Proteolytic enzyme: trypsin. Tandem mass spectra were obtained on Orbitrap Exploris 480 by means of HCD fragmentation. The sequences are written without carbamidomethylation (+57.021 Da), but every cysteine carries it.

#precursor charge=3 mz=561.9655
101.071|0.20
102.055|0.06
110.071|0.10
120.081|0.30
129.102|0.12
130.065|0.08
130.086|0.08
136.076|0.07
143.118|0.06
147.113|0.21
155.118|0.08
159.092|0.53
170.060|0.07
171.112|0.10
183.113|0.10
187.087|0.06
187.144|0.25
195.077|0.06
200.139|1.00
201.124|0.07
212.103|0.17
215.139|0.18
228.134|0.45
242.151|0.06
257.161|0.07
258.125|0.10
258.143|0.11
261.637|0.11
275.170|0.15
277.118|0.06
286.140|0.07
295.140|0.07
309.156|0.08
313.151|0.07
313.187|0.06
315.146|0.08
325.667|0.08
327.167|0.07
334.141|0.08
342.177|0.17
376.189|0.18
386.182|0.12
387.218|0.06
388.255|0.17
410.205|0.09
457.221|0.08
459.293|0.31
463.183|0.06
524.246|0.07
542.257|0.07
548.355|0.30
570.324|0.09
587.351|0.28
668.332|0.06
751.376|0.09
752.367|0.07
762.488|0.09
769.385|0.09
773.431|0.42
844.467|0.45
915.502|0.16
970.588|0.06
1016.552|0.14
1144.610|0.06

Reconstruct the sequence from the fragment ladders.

Neutral mass 1682.875 Da (precursor m/z 561.9655, 3+).

In the y series, reading runs from the C-terminus and begins at water plus a proton (19.018):
y1 147.113: +128.095 = K
y2 275.170: +128.057 = Q
y3 388.255: +113.085 = L/I
y4 459.293: +71.038 = A
y5 587.351: +128.058 = Q
y6 773.431: +186.080 = W
y7 844.467: +71.036 = A
y8 915.502: +71.035 = A
y9 1016.552: +101.050 = T
y10 1144.610: +128.058 = Q
MH+ - last y ion: 539.27 = a stretch that the mass alone does not identify

b series, read from the N-terminus, starting from a proton (1.007):
b2 228.134: +227.127 = possibly A + R, or L/I + N, or Q + V (order not shown)
b3 342.177: +114.043 = N
b 668.332: +326.155 = a stretch that the mass alone does not identify
b 769.385: +101.053 = T

Given the precursor mass, the b ion at 342.177 and the y ion at 1144.610 break bonds that are 198.10 apart: possibly P + T (order not shown)

Sequence with mass gaps: <gap 227.127>N<gap 198.10>QTAAWQALQK. L stands for leucine or isoleucine, which have the same mass.

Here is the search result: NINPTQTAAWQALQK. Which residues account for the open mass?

NI weighs 227.127, for the gap of 227.127.
PT weighs 198.100, for the gap of 198.10.
Peptide mass: 1682.874 Da (calculated).

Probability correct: 0.99
Fragment ions:
m/z 101.071: Imm-Q
m/z 129.102: y1-H2O
m/z 130.086: y1-NH3
m/z 147.113: y1
m/z 159.092: Imm-W
m/z 200.139: a2
m/z 212.103: int(NP)
m/z 228.134: b2
m/z 242.151: int(LQ)
m/z 257.161: y2-H2O
m/z 258.125: int(AW)
m/z 258.143: y2-NH3
m/z 275.170: y2
m/z 295.140: int(NPT-H2O)
m/z 309.156: int(PTQ-H2O)
m/z 313.151: int(NPT)
m/z 313.187: int(QAL)
m/z 315.146: int(WQ)
m/z 327.167: int(PTQ)
m/z 342.177: b3
m/z 386.182: int(AWQ)
m/z 387.218: y6^2
m/z 388.255: y3
m/z 457.221: int(AAWQ)
m/z 459.293: y4
m/z 570.324: y5-NH3
m/z 587.351: y5
m/z 668.332: b6
m/z 751.376: b7-H2O
m/z 769.385: b7
m/z 773.431: y6
m/z 844.467: y7
m/z 915.502: y8
m/z 1016.552: y9
m/z 1144.610: y10